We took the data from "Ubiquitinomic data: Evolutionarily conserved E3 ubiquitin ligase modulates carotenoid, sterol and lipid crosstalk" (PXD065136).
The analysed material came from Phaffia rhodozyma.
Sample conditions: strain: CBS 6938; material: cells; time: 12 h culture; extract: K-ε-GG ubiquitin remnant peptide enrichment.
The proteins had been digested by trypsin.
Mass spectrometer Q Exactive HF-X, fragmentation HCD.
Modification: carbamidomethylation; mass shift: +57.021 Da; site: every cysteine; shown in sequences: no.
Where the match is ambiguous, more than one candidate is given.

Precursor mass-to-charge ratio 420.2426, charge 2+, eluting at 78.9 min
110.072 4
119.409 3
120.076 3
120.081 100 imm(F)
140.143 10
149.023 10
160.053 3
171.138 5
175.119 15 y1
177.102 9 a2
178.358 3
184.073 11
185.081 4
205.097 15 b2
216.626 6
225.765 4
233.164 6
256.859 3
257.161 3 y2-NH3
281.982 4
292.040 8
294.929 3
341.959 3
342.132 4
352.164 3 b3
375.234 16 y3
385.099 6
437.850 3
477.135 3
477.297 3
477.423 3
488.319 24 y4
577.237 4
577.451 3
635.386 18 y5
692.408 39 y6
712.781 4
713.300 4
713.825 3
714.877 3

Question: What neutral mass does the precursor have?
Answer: In daltons, 838.471, from (m/z − 1.00728) × 2.

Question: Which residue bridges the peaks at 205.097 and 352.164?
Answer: Observed difference: 147.067. Matching residue: phenylalanine (F). Residue mass: 147.068.

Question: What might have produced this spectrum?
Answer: FGFLTVR
Estimated probability: 99%

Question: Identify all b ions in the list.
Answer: b2 and b3.

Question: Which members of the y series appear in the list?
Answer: y1, y3, y4, y5 and y6.

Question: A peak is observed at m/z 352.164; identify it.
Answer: m/z 352.164 is labelled b3, which refers to the first 3 residues (FGF), charge 1+.